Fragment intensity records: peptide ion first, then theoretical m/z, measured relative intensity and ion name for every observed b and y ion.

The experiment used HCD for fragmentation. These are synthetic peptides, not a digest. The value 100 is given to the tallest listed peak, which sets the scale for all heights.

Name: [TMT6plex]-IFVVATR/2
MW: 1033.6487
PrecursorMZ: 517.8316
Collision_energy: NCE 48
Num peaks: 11
175.119 78 y1
276.167 12 y2
343.254 59 b1
347.204 12 y3
446.272 10 y4
490.323 100 b2
545.341 7 y5
589.391 78 b3
688.460 24 b4
692.409 19 y6
759.497 5 b5

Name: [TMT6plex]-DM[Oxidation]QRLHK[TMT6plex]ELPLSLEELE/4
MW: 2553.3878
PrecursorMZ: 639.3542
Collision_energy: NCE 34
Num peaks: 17
148.060 69 y1
261.145 47 y2
345.197 11 b1
504.950 15 b8^3+
542.645 27 b9^3+
574.996 6 b10^3+
612.690 35 b11^3+
641.701 76 b12^3+
679.396 39 b13^3+
692.400 11 b7^2+
722.410 98 b14^3+
756.922 6 b8^2+
765.424 100 b15^3+
803.119 8 b16^3+
813.464 6 b9^2+
962.048 10 b12^2+
1018.590 6 b13^2+

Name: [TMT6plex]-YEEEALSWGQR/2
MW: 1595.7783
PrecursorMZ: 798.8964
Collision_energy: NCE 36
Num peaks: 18
175.119 44 y1
303.178 7 y2
360.199 11 y3
393.234 29 b1
522.276 34 b2
546.278 16 y4
633.310 17 y5
651.319 30 b3
746.394 19 y6
780.361 71 b4
817.432 47 y7
851.398 100 b5
946.474 35 y8
964.482 66 b6
1051.515 65 b7
1075.517 41 y9
1204.559 55 y10
1294.615 10 b9

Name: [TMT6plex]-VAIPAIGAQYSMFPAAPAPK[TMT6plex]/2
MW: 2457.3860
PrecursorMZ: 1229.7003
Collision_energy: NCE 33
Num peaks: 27
329.239 15 b1
376.276 5 y1
400.276 56 b2
473.328 81 y2
513.360 100 b3
544.366 2 y3
610.413 2 b4
641.418 75 y4
681.450 14 b5
712.456 17 y5
794.534 22 b6
851.555 6 b7
880.545 58 y7
922.592 8 b8
973.524 5 y17^2+
1027.614 13 y8
1050.651 8 b9
1158.654 4 y9
1213.714 6 b10
1245.686 7 y10
1300.746 5 b11
1408.750 6 y11
1431.787 7 b12
1578.855 10 b13
1664.867 5 y14
1746.945 2 b15
1946.041 4 y17

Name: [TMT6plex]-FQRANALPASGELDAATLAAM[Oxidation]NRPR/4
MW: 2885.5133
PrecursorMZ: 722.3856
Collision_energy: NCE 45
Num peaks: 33
175.119 33 y1
214.640 3 y3^2+
271.662 10 y4^2+
272.172 46 y2
331.203 7 b3^2+
366.721 2 b4^2+
377.239 16 b1
423.743 31 b5^2+
428.273 7 y3
459.261 35 b6^2+
505.297 14 b2
515.803 65 b7^2+
542.316 10 y4
564.330 22 b8^2+
594.319 4 y11^2+
599.848 39 b9^2+
643.364 30 b10^2+
661.398 5 b3
671.875 51 b11^2+
689.351 5 y5
736.396 100 b12^2+
760.388 6 y6
792.938 7 b13^2+
846.478 20 b5
850.452 54 b14^2+
885.970 8 b15^2+
917.515 20 b6
944.509 3 y8
1030.599 35 b7
1099.592 2 b20^2+
1198.689 4 b9
1471.786 5 b12
1544.785 2 y14

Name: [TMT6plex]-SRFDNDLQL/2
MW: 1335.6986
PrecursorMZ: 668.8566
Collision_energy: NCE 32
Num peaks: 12
132.102 2 y1
260.160 6 y2
368.203 30 b4^2+
425.224 3 b5^2+
473.303 1 b2
482.738 100 b6^2+
539.280 22 b7^2+
603.309 65 b8^2+
735.399 5 b4
964.469 10 b6
1077.553 7 b7
1205.611 1 b8

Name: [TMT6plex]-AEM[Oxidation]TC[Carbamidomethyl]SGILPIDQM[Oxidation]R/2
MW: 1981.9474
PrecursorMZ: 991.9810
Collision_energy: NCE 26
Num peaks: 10
175.119 12 y1
301.207 12 b1
430.250 25 b2
450.213 100 y3
775.377 62 y6
888.461 25 y7
1095.501 25 b8
1145.598 12 y10
1208.585 62 b9
1533.749 50 b12

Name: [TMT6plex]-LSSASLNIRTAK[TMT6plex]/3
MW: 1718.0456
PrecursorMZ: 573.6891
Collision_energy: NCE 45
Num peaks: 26
343.254 44 b1
352.734 4 y4^2+
376.276 47 y1
409.276 4 y5^2+
430.286 25 b2
447.313 45 y2
517.318 42 b3
522.840 2 y7^2+
548.361 75 y3
566.356 3 y8^2+
586.353 6 b9^2+
588.355 62 b4
601.875 5 y9^2+
636.877 2 b10^2+
645.391 10 y10^2+
672.396 3 b11^2+
675.387 100 b5
688.907 17 y11^2+
704.462 4 y4
788.472 23 b6
902.514 40 b7
1015.599 7 b8
1131.705 7 y8
1272.747 3 b10
1289.774 4 y10
1376.806 10 y11

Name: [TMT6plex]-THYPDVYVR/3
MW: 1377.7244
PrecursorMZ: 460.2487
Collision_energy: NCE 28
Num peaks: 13
175.119 11 y1
274.187 1 y2
316.174 100 b3^2+
374.703 18 y6^2+
422.214 3 b5^2+
437.251 6 y3
471.748 3 b6^2+
536.319 29 y4
553.279 2 b7^2+
602.814 1 b8^2+
631.340 6 b3
651.346 10 y5
748.399 82 y6